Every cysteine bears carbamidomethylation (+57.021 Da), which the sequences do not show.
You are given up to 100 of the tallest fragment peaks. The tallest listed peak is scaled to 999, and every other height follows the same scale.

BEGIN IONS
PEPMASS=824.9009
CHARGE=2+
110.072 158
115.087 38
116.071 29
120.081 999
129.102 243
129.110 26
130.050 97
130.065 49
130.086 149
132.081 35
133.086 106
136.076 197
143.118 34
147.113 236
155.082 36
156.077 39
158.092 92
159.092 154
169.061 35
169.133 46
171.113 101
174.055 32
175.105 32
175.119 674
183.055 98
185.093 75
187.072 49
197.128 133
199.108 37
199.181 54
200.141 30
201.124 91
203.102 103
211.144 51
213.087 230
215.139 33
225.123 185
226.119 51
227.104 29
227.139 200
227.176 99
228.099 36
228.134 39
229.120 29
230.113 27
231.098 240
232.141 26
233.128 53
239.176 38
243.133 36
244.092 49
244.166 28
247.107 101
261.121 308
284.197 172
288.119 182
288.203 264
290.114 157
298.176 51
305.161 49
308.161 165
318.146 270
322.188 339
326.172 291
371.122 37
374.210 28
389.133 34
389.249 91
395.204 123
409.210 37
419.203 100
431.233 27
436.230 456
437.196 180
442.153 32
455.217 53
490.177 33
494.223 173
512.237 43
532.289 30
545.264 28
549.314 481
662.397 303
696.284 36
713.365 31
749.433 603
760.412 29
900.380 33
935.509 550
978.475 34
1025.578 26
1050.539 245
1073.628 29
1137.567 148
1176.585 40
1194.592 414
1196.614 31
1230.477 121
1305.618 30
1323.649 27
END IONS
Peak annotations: 175.119: y(1)+; 322.188: y(2)+; 436.230: y(3)+; 549.314: y(4)+; 662.397: y(5)+; 749.433: y(6)+; 935.509: y(7)+; 1050.539: y(8)+; 1137.567: y(9)+; 1194.592: y(10)+; 1323.649: y(11)+; 225.123: b(2)+; 326.172: b(3)+; 455.217: b(4)+; 512.237: b(5)+; 900.380: b(8)+; 158.092: y(1)-NH3+; 305.161: y(2)-NH3+; 419.203: y(3)-NH3+; 532.289: y(4)-NH3+; 1176.585: y(10)-H2O+; 1305.618: y(11)-H2O+; 308.161: b(3)-H2O+; 494.223: b(5)-H2O+; 696.284: b(7)-H2O+; 197.128: a(2)+; 298.176: a(3)+; 169.061: int(EG-H2O); 187.072: int(EG); 199.181: int(LL-CO); 200.141: int(LN-CO); 201.124: int(SL); 203.102: int(TE-CO); 213.087: int(TE-H2O); 215.139: int(LT); 227.176: int(LL); 228.134: int(LN); 231.098: int(TE); 288.119: int(TEG); 389.133: int(EGSD); 120.081: imm F; 159.092: imm W
Peptide candidates:
1. [Gln->pyro-Glu]-QLTEGSDWSLLNFR	very high
Molecular formula: C74H109N19O24 | Precursor error: -1.2 ppm | Matched intensity: 63% | Backbone bonds with an ion: 12 of 13 | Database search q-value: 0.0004 | Precursor neutral mass: 1647.787 Da

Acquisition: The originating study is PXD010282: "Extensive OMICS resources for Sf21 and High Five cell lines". The study covers Spodoptera frugiperda and Trichoplusia ni. Conditions of this sample: strain: Sf21; material: cells; extract: tryptic peptides, high pH reversed-phase prefractionated; method: MaxQuant Andromeda peak list, HCD FTMS. Cleaved with trypsin. The peak lists were processed by MaxQuant, which moves fragments of known charge to their 1+ m/z.